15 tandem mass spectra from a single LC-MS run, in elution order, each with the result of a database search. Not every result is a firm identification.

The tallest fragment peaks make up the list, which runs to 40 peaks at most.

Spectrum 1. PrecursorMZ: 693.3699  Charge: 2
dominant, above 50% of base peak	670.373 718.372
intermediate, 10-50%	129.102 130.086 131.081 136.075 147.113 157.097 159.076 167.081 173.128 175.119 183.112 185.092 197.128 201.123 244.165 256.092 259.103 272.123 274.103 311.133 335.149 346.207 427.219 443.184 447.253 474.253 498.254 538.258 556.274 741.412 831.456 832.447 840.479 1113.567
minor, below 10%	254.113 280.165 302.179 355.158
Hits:
1. ISADGTVAPVTEPK isolated at M+1, probability 99%
Matched intensity: 42%
Fragment ions: 147.11: y(1), 244.17: y(2), 474.25: y(4), 670.37: y(6), 741.41: y(7), 840.48: y(8), 1113.57: y(11), 201.12: b(2), 129.10: y(1)-H2O, 130.09: y(1)-NH3, 183.11: b(2)-H2O, 173.13: a(2), 256.09: internal-SAD-H2O, 274.10: internal-SAD, 427.22: internal-PVTE

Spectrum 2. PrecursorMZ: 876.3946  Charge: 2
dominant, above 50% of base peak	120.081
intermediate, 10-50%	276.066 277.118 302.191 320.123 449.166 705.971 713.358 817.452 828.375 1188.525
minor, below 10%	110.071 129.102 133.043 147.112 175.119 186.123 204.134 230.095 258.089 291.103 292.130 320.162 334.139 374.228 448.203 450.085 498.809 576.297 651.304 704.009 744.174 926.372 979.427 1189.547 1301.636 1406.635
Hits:
1. DGFEIC[Carbamidomethyl]TVDHKEDGK isolated at M+2, probability 99%
Matched intensity: 66%
Fragment ions: 147.11: y(1), 204.13: y(2), 448.20: y(4), 576.30: y(5), 713.36: y(6), 828.38: y(7), 1188.53: y(10), 651.30: y(11)++, 320.12: b(3), 449.17: b(4), 129.10: y(1)-H2O, 186.12: y(2)-H2O, 292.13: a(3), 277.12: internal-FE, 334.14: internal-GFE, 110.07: immonium H, 120.08: immonium F, 133.04: immonium C(cam)

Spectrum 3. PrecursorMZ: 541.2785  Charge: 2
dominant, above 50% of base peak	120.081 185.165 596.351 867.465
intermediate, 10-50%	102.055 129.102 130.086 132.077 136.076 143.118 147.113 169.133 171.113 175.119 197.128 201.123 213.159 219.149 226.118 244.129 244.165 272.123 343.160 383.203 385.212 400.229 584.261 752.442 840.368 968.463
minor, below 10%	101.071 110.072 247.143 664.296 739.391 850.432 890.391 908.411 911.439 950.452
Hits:
1. LGGDIALDGTK with a sodium ion in place of a proton (+21.982 Da) (unlocalised), probability 40%
Fragment ions: 147.11: y(1), 739.39: y(7), 911.44: y(9), 968.46: y(10), 171.11: b(2), 343.16: b(4), 129.10: y(1)-H2O, 130.09: y(1)-NH3, 950.45: y(10)-H2O, 143.12: a(2)

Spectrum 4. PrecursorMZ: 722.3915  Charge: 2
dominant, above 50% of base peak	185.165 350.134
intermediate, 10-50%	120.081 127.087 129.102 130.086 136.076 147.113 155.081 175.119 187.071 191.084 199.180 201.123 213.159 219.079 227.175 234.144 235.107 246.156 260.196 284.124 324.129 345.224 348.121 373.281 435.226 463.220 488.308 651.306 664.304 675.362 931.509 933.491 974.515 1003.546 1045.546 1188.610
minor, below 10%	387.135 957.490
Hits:
1. LVADAGAK[Carbamyl]C[Carbamidomethyl]AVVAR, probability 85%
Matched intensity: 28%
Fragment ions: 175.12: y(1), 246.16: y(2), 345.22: y(3), 675.36: y(6), 974.52: y(9), 1045.55: y(10), 213.16: b(2), 957.49: y(9)-NH3, 185.17: a(2)

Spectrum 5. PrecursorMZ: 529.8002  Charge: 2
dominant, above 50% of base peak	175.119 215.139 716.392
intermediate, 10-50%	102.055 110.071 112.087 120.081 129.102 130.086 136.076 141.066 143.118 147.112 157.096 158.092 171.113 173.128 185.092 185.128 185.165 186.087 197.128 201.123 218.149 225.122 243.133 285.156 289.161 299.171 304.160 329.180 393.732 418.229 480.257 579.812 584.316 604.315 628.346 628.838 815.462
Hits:
1. ELVGQLAEAK isolated at M+1, probability 99%
Matched intensity: 45%
Fragment ions: 147.11: y(1), 218.15: y(2), 418.23: y(4), 716.39: y(7), 815.46: y(8), 243.13: b(2), 129.10: y(1)-H2O, 130.09: y(1)-NH3, 201.12: y(2)-NH3, 329.18: y(3)-H2O, 225.12: b(2)-H2O, 102.06: a(1), 215.14: a(2), 285.16: internal-VGQ, 299.17: internal-GQL

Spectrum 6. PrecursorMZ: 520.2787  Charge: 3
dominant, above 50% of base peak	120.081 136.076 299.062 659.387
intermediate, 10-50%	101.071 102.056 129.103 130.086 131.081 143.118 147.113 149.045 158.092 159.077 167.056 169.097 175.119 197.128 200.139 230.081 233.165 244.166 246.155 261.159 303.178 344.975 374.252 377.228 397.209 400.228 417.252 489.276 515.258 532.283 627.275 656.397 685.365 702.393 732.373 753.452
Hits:
1. QAQTESLVGLDK[Carbamyl]AR, probability 40%
Fragment ions: 175.12: y(1), 246.16: y(2), 417.25: y(3), 532.28: y(4), 702.39: y(6), 158.09: y(1)-NH3, 400.23: y(3)-NH3, 515.26: y(4)-NH3, 685.37: y(6)-NH3, 627.28: b(6)-H2O, 101.07: a(1), 102.06: immonium E

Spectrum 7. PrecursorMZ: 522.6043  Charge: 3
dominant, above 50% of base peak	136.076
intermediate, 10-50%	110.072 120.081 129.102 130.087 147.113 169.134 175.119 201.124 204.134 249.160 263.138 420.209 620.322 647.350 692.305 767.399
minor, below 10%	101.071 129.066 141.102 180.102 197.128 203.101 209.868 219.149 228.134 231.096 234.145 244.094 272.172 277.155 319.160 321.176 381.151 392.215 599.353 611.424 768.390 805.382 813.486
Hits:
1. QDHPDVIIGAVTDGK isolated at M+1, probability 99%
Matched intensity: 33%
Fragment ions: 147.11: y(1), 204.13: y(2), 319.16: y(3), 420.21: y(4), 244.09: b(2), 381.15: b(3), 692.31: b(6), 805.38: b(7), 129.10: y(1)-H2O, 130.09: y(1)-NH3, 101.07: a(1), 228.13: internal-GAV, 110.07: immonium H

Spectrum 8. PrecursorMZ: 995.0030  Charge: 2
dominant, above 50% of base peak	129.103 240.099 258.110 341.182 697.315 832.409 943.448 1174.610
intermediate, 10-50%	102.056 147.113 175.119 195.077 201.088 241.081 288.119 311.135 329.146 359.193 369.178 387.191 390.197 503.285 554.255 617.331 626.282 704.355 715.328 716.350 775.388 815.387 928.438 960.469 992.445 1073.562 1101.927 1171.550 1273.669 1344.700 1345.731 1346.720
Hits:
1. ETGVEQAVTIQGASNLNEK isolated at M+1, probability 99%
Matched intensity: 74%
Fragment ions: 147.11: y(1), 390.20: y(3), 503.29: y(4), 617.33: y(5), 704.36: y(6), 775.39: y(7), 832.41: y(8), 960.47: y(9), 1073.56: y(10), 1174.61: y(11), 1273.67: y(12), 1344.70: y(13), 288.12: b(3), 387.19: b(4), 715.33: b(7), 129.10: y(1)-H2O, 815.39: y(8)-NH3, 943.45: y(9)-NH3, 369.18: b(4)-H2O, 626.28: b(6)-H2O, 697.32: b(7)-H2O, 102.06: a(1), 359.19: a(4), 240.10: internal-EQ-H2O, 258.11: internal-EQ, 311.14: internal-EQA-H2O, 329.15: internal-EQA

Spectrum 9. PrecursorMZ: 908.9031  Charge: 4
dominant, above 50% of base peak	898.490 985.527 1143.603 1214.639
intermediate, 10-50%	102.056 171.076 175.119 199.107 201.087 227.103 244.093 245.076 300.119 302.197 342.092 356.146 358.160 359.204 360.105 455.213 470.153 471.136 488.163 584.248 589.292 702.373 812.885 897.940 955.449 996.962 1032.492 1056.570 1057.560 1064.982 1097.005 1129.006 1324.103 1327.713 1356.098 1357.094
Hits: no reliable match

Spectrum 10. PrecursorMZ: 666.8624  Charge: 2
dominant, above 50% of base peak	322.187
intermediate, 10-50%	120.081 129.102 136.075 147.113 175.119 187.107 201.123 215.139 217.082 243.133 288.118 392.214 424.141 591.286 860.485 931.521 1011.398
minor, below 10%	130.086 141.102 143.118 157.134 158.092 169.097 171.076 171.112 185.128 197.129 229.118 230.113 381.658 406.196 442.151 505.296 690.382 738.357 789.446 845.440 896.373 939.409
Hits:
1. TDALAAVANLSGTK isolated at M+1, probability 99%
Matched intensity: 27%
Fragment ions: 147.11: y(1), 392.21: y(4), 505.30: y(5), 690.38: y(7), 789.45: y(8), 860.49: y(9), 931.52: y(10), 217.08: b(2), 288.12: b(3), 129.10: y(1)-H2O, 130.09: y(1)-NH3

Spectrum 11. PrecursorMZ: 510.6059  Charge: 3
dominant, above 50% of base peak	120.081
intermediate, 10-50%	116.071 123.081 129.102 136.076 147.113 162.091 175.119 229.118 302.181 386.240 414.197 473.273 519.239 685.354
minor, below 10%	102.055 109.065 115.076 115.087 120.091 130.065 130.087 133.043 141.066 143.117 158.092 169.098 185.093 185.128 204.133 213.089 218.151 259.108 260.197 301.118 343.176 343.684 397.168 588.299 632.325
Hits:
1. LNDALVAFPDSPAAK isolated at M+1, probability 98%
Matched intensity: 55%
Fragment ions: 147.11: y(1), 218.15: y(2), 386.24: y(4), 473.27: y(5), 588.30: y(6), 685.35: y(7), 343.18: y(7)++, 414.20: b(4), 129.10: y(1)-H2O, 130.09: y(1)-NH3, 397.17: b(4)-NH3, 169.10: internal-PA, 185.09: internal-SP, 185.13: internal-AL, 213.09: internal-PD, 120.08: immonium F

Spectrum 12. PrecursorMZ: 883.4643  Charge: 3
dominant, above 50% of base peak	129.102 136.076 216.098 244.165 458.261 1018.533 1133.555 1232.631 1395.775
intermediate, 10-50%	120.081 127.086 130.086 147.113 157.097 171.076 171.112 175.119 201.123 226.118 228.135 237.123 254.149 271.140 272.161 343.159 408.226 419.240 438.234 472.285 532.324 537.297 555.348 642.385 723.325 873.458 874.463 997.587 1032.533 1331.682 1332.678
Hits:
1. LASLDQTLKM[Oxidation]LSADLKALESEQ[Deamidated]AR, probability 50%
Fragment ions: 175.12: y(1), 1032.53: y(9), 1331.68: y(12), 1232.63: y(22)++, 272.16: b(3), 254.15: b(3)-H2O, 244.17: a(3), 1332.68: y(12) 13C

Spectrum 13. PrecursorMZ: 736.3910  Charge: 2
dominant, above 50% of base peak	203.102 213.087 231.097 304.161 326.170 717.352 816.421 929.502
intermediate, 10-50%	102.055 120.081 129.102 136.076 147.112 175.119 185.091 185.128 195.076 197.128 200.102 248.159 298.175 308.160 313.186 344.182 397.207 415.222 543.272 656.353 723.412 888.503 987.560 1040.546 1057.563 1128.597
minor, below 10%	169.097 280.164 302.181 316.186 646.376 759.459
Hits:
1. [Acetyl]-STIAQLVGQLDER, probability 80%
Fragment ions: 175.12: y(1), 304.16: y(2), 717.35: y(6), 816.42: y(7), 929.50: y(8), 1057.56: y(9), 1128.60: y(10), 231.10: b(2), 344.18: b(3), 415.22: b(4), 543.27: b(5), 1040.55: y(9)-NH3, 213.09: b(2)-H2O, 326.17: b(3)-H2O, 397.21: b(4)-H2O, 102.06: a(1), 203.10: a(2), 316.19: a(3), 185.13: internal-IA, 200.10: internal-AQ, 313.19: internal-IAQ

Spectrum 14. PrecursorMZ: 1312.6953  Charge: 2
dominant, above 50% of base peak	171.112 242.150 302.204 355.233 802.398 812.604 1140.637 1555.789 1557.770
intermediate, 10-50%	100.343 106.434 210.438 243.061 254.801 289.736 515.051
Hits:
1. VAAIIGQGGTSIPDIVETVEAVQGGNK isolated at M+1, probability 45%
2. VAAIIGQ[Deamidated]GGTSIPDIVETVEAVQGGNK, probability 15%
A deamidated peptide is hard to tell from a heavier isotope of the unmodified one.
Fragment ions for the first candidate: 802.40: y(8), 1555.79: y(15), 171.11: b(2), 242.15: b(3), 355.23: b(4)

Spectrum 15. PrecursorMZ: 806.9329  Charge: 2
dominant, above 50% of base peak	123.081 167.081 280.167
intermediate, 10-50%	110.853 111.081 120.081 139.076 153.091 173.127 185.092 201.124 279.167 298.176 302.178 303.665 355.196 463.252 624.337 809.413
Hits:
1. TVLGYGLPATFTDVR isolated at M+3, probability 35%
Fragment ions: 809.41: y(7), 201.12: b(2), 173.13: a(2), 120.08: immonium F

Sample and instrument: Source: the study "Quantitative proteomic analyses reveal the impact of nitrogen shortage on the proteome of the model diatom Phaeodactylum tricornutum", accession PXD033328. Sample species: Phaeodactylum tricornutum. The sample: strain: Pt1 CCMP2561; material: cells; time: 7 days. Digested with trypsin. The fragmentation method was HCD, and the measurements were made on Q Exactive HF.